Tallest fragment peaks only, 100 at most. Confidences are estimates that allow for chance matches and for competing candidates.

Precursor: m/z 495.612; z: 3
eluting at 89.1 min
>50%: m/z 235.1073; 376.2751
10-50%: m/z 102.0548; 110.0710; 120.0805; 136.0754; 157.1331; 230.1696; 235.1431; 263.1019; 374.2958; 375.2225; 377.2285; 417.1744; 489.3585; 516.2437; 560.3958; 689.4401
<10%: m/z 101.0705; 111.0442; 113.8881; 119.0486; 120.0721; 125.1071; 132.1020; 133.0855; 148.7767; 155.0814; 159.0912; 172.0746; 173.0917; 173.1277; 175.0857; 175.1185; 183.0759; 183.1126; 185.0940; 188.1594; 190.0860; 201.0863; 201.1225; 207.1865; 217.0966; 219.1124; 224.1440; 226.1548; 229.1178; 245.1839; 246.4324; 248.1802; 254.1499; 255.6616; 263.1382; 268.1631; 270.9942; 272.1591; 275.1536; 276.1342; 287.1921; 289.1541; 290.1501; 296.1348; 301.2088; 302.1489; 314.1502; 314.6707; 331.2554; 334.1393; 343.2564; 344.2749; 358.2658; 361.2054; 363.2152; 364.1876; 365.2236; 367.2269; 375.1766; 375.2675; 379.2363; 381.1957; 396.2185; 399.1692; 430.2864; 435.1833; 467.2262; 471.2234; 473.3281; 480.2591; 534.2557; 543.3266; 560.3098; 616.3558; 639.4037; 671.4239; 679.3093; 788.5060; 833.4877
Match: DFATVYVEAIK[+229.1629]
Confidence: almost certain, 99%
Theoretical neutral mass: 1483.8125 Da
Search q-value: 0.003
Taxon: Bos taurus
Peak identities: [(102.0548, "immonium E"), (120.0805, "immonium F"), (136.0754, "immonium Y"), (155.0814, "int. AT-H2O"), (173.0917, "int. AT"), (173.1277, "int. TV-CO"), (183.0759, "int. EA-H2O"), (183.1126, "int. TV-H2O"), (201.0863, "int. EA"), (201.1225, "int. TV"), (219.1124, "int. FA"), (229.1178, "int. VE"), (230.1696, "intact tag"), (235.1073, "a_2+"), (235.1431, "int. VY-CO"), (245.1839, "y_2++"), (254.1499, "int. ATV-H2O"), (263.1019, "b_2+"), (263.1382, "int. VY"), (272.1591, "int. ATV"), (334.1393, "b_3+"), (358.2658, "y_1-H2O+"), (364.1876, "int. TVY"), (376.2751, "y_1+"), (417.1744, "b_4-H2O+"), (435.1833, "b_4+"), (489.3585, "y_2+"), (516.2437, "b_5-H2O+"), (534.2557, "b_5+"), (560.3958, "y_3+"), (671.4239, "y_4-H2O+"), (679.3093, "b_6-H2O+"), (689.4401, "y_4+"), (788.5060, "y_5+")]

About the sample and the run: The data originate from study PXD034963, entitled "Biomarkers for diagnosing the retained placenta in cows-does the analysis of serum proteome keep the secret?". Sample source (organism): Bos taurus. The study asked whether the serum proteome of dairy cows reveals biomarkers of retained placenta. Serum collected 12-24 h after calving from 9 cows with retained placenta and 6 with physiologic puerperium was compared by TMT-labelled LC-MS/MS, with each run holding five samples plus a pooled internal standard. Sample details: material: serum; time: 12-24 h after calving; mixed groups: retained placenta and physiologic puerperium samples plus pooled internal standard. Protease used: trypsin. The instrument used was Q Exactive.